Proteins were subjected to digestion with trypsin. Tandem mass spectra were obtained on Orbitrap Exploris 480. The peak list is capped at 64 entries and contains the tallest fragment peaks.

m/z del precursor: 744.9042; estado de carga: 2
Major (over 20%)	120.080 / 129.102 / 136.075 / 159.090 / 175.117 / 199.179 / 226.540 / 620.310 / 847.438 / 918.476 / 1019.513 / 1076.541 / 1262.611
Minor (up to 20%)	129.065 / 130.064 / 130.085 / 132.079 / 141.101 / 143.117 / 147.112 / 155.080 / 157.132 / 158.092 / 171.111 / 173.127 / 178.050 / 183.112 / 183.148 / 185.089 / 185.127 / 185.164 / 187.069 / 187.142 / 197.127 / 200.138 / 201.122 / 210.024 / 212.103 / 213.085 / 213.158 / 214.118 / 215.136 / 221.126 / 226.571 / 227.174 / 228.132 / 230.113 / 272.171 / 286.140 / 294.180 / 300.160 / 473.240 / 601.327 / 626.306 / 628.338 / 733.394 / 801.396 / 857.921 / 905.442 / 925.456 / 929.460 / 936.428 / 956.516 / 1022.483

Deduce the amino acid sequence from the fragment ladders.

Since the precursor at m/z 744.9042 has charge 2+, its neutral mass is 1487.794 Da.

The y series goes from the C-terminus, and its starting value is water plus a proton (19.018):
y1 175.117: +156.099 = R
y2 272.171: +97.054 = P
y4 473.240: +201.069 = a gap (could be N + S, in either order)
y5 620.310: +147.070 = F
y6 733.394: +113.084 = L/I
y7 847.438: +114.044 = N
y8 918.476: +71.038 = A
y9 1019.513: +101.037 = T
y10 1076.541: +57.028 = G
y11 1262.611: +186.070 = W
Difference between MH+ and the last y ion: 226.19 = residues left unassigned

These singly charged ions give only part of the sequence: [226.19 Da]WGTANLF[201.069 Da]PR. Each L may be isoleucine.

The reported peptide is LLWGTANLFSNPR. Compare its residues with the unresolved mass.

LL accounts for the 226.19 gap (calc. 226.168).
SN accounts for the 201.069 gap (calc. 201.075).
Calculated mass 1487.788 Da; observed 1487.794 Da.

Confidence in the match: 0.99
Assigned peaks: 175.12 is y1 | 272.17 is y2 | 473.24 is y4 | 620.31 is y5 | 733.39 is y6 | 847.44 is y7 | 918.48 is y8 | 1019.51 is y9 | 1076.54 is y10 | 1262.61 is y11 | 227.17 is b2 | 158.09 is y1-NH3 | 199.18 is a2 | 200.14 is int(NL-CO) | 212.10 is int(NP) | 228.13 is int(NL) | 230.11 is int(GTA) | 120.08 is imm F | 159.09 is imm W